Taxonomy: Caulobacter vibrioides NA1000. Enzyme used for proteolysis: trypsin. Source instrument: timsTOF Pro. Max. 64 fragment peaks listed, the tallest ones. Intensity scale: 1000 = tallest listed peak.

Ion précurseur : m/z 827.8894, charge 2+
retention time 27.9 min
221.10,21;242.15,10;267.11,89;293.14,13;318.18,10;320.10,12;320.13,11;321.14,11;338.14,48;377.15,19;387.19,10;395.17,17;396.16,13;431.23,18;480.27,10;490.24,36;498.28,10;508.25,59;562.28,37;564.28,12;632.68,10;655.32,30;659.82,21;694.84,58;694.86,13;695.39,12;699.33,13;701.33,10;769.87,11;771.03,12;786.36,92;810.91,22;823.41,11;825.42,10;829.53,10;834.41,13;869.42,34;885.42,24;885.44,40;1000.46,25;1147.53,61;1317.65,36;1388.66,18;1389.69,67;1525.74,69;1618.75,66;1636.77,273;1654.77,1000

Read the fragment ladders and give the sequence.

The neutral mass of the precursor (m/z 827.8894, 2+) is 1653.764 Da.

y-ion ladder, read starting at the C-terminus, from H2O plus a proton (19.018):
y? 431.23: +412.21 = a gap (residues unknown)
y? 562.28: +131.05 = M
y? 699.33: +137.05 = H
y? 786.36: +87.03 = S
y? 885.44: +99.08 = V
y? 1000.46: +115.02 = D
y? 1147.53: +147.07 = F
y? 1317.65: +170.12 = a gap (could be A + V, or G + L/I, in either order)
y? 1525.74: +208.09 = a gap (could be A + H, in either order)
Spacing between the final y ion and MH+: 129.03 = E

b series (read from the N-terminus; start 1.007, a proton):
b2 267.11: +266.10 = a gap (could be E + H, in either order)
b3 338.14: +71.03 = A
b4 395.17: +57.03 = G
b5 508.25: +113.08 = L/I
b6 655.32: +147.07 = F
b8 869.42: +214.10 = a gap (could be D + V, in either order)

Across the two ladders, b 267.11 to the complement of y 1525.74: 137.07 = H

Together the steps give EHAGLFDVSHM{412.21}, with each open stretch written as its mass. Each L may be isoleucine.

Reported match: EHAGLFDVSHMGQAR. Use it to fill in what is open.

- GQAR: calculated 412.218, observed 412.21
The peptide's calculated mass is 1653.768 Da.

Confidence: high, 99%
Fragment ions:
- b2+, 267.11
- b3+, 338.14
- b4-H2O+, 377.15
- b4+, 395.17
- y4+, 431.23
- b5-H2O+, 490.24
- b5+, 508.25
- y5+, 562.28
- b6+, 655.32
- y13++, 694.84
- y6+, 699.33
- y7+, 786.36
- b8+, 869.42
- y8+, 885.44
- y9+, 1000.46
- y10+, 1147.53
- y12+, 1317.65
- y13+, 1388.66
- y14+, 1525.74
- precursor+, 1654.77